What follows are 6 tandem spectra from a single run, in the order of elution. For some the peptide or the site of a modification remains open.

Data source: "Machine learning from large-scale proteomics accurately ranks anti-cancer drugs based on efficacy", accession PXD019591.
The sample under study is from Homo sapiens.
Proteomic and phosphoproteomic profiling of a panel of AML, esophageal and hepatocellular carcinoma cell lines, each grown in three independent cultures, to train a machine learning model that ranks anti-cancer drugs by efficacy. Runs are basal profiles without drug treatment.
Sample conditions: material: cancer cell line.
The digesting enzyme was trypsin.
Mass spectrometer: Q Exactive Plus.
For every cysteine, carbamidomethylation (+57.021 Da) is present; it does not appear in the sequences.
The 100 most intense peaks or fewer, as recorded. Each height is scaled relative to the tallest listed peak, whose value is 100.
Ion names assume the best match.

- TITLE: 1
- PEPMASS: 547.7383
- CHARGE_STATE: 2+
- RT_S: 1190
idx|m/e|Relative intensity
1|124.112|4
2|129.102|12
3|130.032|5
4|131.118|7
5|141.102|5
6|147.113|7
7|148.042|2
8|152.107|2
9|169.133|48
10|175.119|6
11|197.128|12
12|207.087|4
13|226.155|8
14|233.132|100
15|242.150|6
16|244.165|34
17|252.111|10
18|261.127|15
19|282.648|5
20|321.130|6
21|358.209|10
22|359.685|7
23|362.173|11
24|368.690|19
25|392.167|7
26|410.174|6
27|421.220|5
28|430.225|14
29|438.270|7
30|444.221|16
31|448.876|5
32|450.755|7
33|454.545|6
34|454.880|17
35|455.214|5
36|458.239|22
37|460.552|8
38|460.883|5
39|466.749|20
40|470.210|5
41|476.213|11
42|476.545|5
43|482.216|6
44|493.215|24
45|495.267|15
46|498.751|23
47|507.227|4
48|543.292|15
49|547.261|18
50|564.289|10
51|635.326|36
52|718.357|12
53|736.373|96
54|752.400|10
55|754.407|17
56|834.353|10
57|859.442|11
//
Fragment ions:
ion	m/z
y(1) +K	147.113
y(2) +P	244.165
y(3) +N	358.209
y(4) +H	495.267
y(7) +TAS[Phospho]	834.353
b(2) +M[Oxidation]I	261.127
b(3) +T	362.173
y(1)-H2O	129.102
y(2)-H2O	226.155
y(5)-H3PO4	564.289
y(5)-H3PO4++	282.648
y(6)-H3PO4	635.326
y(7)-H3PO4	736.373
y(7)-H3PO4++	368.690
b(2)-CH4SO	197.128
a(2)	233.132
p-H3PO4++	498.751
internal HN	252.111
Plausible peptides: {"M[Oxidation]ITAS[Phospho]HNPK": "secure"}
Modified residues: oxidation on M1 and phosphorylation on S5 | Elemental formula: C42H72N13O17PS | Explained intensity: 52% | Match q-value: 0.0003 | Protein: Phosphopentomutase (PGM2, Q96G03) | Protein's organism: Homo sapiens

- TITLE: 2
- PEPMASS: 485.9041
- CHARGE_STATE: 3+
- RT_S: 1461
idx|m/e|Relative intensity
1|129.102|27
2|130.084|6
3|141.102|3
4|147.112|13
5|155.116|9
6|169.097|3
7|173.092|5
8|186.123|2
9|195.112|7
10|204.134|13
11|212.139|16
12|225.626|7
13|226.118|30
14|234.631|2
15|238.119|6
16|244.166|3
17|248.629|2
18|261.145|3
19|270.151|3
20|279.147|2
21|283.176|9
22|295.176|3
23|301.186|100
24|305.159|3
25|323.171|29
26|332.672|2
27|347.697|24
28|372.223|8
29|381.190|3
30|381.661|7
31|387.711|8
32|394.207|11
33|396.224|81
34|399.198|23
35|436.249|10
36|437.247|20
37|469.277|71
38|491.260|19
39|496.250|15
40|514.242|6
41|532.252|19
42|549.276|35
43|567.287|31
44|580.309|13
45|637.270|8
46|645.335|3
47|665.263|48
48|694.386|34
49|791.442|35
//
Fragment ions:
ion	m/z
y(1) +K	147.112
y(2) +G	204.134
y(3) +P	301.186
y(4) +A	372.223
y(5) +P	469.277
y(7) +PQ	694.386
y(7)++	347.697
y(8) +P	791.442
y(8)++	396.224
b(6)	665.263
b(7)++ +P	381.661
y(1)-H2O	129.102
y(1)-NH3	130.084
y(2)-H2O	186.123
y(3)-H2O	283.176
y(6)-NH3	580.309
y(8)-NH3++	387.711
b(2)-NH3	226.118
b(4)-H3PO4	399.198
b(5)-H3PO4	496.250
b(5)-H3PO4++	248.629
b(6)-H3PO4	567.287
b(7)-H3PO4++	332.672
a(6)	637.270
internal PA-CO	141.102
internal PA	169.097
internal PP	195.112
internal PPQ	323.171
internal APPQ	394.207
internal PAPPQ	491.260
Plausible peptides: {"KNSS[Phospho]PAPPQPAPGK": "favoured", "KNS[Phospho]SPAPPQPAPGK": "outside chance"}
Protein: Cyclin-dependent kinase 12 (CDK12, Q9NYV4) | Protein's organism: Homo sapiens

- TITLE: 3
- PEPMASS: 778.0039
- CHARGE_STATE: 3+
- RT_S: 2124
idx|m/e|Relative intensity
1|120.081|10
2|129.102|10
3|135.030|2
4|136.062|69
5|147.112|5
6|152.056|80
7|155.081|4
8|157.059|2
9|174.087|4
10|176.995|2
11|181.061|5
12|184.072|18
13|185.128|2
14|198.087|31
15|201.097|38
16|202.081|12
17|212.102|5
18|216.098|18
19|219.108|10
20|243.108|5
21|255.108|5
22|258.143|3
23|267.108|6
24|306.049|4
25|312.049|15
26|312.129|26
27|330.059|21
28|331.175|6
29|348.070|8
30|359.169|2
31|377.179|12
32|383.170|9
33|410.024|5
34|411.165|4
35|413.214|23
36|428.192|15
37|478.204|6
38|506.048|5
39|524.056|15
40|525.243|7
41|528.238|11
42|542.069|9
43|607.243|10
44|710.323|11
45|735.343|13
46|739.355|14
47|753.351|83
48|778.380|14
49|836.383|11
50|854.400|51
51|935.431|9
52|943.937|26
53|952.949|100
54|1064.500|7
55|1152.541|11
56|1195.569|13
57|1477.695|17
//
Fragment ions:
ion	m/z
y(1) +K	147.112
y(3) +HE	413.214
y(4) +D	528.238
y(6) +PQ	753.351
y(6)++	377.179
y(7) +T	854.400
y(10) +NQV	1195.569
y(13) +PGQ	1477.695
y(13)++	739.355
b(3) +GGS	202.081
y(1)-H2O	129.102
y(2)-H2O	258.143
y(6)-H2O	735.343
y(7)-H2O	836.383
y(9)-NH3	1064.500
y(18)-H3PO4++	952.949
b(3)-H2O	184.072
b(4)-H2O	312.129
a(3)	174.087
internal PG	155.081
internal SQ-H2O	198.087
internal PGG	212.102
internal SQ	216.098
internal QN	243.108
internal HE	267.108
internal PGGF	359.169
internal PQDH	478.204
internal PGQNQ	525.243
internal PQDHE	607.243
immonium F	120.081
Plausible peptides: {"GGSQPGGFS[Phospho]PGQNQVTPQDHEK": "probable"}
Modified residues: phosphorylation on S9 | Elemental formula: C94H143N30O38P | Explained intensity: 57% | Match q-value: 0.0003 | Protein: Cleavage stimulation factor subunit 2 (CSTF2, P33240) | Protein's organism: Homo sapiens

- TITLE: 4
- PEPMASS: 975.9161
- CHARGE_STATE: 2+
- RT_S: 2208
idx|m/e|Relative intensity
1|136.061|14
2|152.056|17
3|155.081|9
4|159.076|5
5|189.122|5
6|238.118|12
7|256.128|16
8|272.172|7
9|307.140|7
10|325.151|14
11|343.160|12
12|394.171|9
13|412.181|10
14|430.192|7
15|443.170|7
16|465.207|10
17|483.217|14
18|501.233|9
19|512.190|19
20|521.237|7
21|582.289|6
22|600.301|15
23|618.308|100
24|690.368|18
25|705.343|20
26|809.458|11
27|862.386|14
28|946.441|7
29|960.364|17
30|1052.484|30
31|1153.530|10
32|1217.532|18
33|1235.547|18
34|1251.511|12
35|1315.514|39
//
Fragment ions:
ion	m/z
y(2) +AV	189.122
y(7)	618.308
y(8) +S	705.343
b(4)	443.170
b(9)	960.364
y(7)-H2O	600.301
b(5)-H3PO4	512.190
b(9)-H3PO4	862.386
b(13)-H3PO4	1235.547
b(13)-H2O	1315.514
internal PG	155.081
internal AS	159.076
internal ASP-H2O	238.118
internal ASP	256.128
internal SPGT	343.160
internal PGTSS	430.192
internal PGTSSA	501.233
Plausible peptides: {"SM[Oxidation]AHS[Phospho]PGPVSQASPGTSSAV": "probable"}
Modified residues: oxidation on M2 and phosphorylation on S5 | Elemental formula: C76H124N23O33PS | Explained intensity: 59% | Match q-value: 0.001 | Protein: [F-actin]-monooxygenase MICAL1 (MICAL1, Q8TDZ2) | Protein's organism: Homo sapiens

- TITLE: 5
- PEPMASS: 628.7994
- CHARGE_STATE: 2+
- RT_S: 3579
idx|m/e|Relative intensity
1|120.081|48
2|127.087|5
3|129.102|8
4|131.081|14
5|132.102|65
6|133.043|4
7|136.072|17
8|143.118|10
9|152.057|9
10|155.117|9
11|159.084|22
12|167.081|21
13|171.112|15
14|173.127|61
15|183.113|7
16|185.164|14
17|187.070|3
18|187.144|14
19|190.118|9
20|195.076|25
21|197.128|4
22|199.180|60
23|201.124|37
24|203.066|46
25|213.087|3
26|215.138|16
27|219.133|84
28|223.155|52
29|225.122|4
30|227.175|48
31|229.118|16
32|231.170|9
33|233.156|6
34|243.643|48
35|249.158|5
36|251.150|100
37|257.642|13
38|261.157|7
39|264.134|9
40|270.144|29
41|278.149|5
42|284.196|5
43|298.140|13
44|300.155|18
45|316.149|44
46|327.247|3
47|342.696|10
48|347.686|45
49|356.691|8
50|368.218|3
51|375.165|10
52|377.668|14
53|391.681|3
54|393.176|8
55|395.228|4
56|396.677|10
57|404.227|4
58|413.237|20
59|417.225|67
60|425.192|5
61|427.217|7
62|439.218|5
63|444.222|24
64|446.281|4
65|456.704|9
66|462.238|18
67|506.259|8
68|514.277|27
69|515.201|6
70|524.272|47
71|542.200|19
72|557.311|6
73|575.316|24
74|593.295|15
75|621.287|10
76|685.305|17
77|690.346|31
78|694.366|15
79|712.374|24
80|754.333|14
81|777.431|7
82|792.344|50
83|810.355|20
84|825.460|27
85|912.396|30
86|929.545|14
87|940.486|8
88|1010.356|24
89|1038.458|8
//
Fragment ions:
ion	m/z
y(1) +I	132.102
y(2) +S	219.133
b(2) +HL	251.150
b(4) +PS[Phospho]	515.201
b(7) +PPT	810.355
b(9) +LD	1038.458
y(2)-H2O	201.124
y(3)-H2O	316.149
b(4)-H3PO4	417.225
b(5)-H3PO4	514.277
b(5)-H3PO4++	257.642
b(7)-H3PO4	712.374
b(7)-H2O	792.344
b(7)-H3PO4++	356.691
b(7)-H2O++	396.677
b(8)-H3PO4	825.460
b(8)-H3PO4++	413.237
b(9)-H3PO4	940.486
a(2)	223.155
internal PTLD	427.217
internal PPTLD	524.272
Plausible peptides: {"HLPS[Phospho]PPTLDSI": "secure"}
Modified residues: phosphorylation on S4 | Elemental formula: C53H86N13O20P | Explained intensity: 40% | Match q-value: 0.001 | Protein: DDB1- and CUL4-associated factor 1 (DCAF1, Q9Y4B6) | Protein's organism: Homo sapiens

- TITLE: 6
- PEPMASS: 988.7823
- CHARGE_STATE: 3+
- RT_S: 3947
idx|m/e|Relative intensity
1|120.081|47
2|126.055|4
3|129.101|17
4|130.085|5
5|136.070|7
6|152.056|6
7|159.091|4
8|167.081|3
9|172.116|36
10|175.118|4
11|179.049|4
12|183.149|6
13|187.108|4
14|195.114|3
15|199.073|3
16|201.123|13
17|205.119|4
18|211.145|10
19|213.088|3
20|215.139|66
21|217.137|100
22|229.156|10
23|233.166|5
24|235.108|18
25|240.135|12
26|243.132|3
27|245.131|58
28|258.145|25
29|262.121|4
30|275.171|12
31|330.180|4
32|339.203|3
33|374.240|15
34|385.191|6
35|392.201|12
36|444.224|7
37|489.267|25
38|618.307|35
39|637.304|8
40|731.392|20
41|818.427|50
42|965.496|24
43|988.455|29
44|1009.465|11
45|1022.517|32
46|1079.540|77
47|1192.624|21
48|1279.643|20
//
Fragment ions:
ion	m/z
y(2) +QK	275.171
y(3) +V	374.240
y(4) +D	489.267
y(5) +E	618.307
y(6) +I	731.392
y(7) +S	818.427
y(8) +F	965.496
y(9) +G	1022.517
y(10) +G	1079.540
y(11) +L	1192.624
y(12) +S	1279.643
b(2) +ML	245.131
b(3) +F	392.201
b(6) +SSA	637.304
y(1)-H2O	129.101
y(1)-NH3	130.085
y(2)-NH3	258.145
y(19)-H3PO4++	1009.465
a(2)	217.137
internal VS	187.108
internal SL	201.123
internal IE-CO	215.139
internal FS	235.108
internal IE	243.132
internal GGF	262.121
immonium F	120.081
Plausible peptides: {"MLFSSALVSSHS[Phospho]DNESLGGFSIEDVQK": "outside chance", "MLFSSALVS[Phospho]SHSDNESLGGFSIEDVQK": "outside chance", "MLFSSALVSS[Phospho]HSDNESLGGFSIEDVQK": "outside chance"}
Protein: PHD finger protein 6 (PHF6, Q8IWS0) | Protein's organism: Homo sapiens